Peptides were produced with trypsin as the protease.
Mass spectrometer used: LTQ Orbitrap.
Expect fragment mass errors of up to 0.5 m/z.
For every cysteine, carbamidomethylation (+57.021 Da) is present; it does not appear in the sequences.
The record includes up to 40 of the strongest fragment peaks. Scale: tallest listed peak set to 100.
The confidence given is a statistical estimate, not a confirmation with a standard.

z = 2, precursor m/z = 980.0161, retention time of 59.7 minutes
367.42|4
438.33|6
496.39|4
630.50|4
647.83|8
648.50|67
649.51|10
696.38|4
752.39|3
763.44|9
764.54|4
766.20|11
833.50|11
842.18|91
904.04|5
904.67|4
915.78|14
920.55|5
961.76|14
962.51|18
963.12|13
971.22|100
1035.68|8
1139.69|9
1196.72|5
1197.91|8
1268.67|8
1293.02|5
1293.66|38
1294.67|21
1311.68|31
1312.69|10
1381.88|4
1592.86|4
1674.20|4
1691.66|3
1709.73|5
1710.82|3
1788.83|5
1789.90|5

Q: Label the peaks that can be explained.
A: 367.42 y3 +VDK[Label:13C(6)] | 438.33 y4 +A | 648.50 y6 +PL | 763.44 y7 +D | 1139.69 y10 +NQK[Label:13C(6)] | 1268.67 y11 +E | 1381.88 y12 +L | 842.18 y15 2+ +PGF | 915.78 y16 2+ +F | 1196.72 b10 | 1311.68 b11 +D | 1592.86 b14 +PLA | 904.04 b16 2+ +VD | 630.50 y6-H2O | 1293.66 b11-H2O | 1788.83 b16-H2O | 971.22 precursor-H2O 2+ | 649.51 y6 isotope | 764.54 y7 isotope | 1312.69 b11 isotope

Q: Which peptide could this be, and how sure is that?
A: EFPGFLENQK[Label:13C(6)]DPLAVDK[Label:13C(6)]
Estimated confidence: confident

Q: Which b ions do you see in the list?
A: b10, b11, b14 and b16.

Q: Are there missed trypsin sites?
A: No site was missed.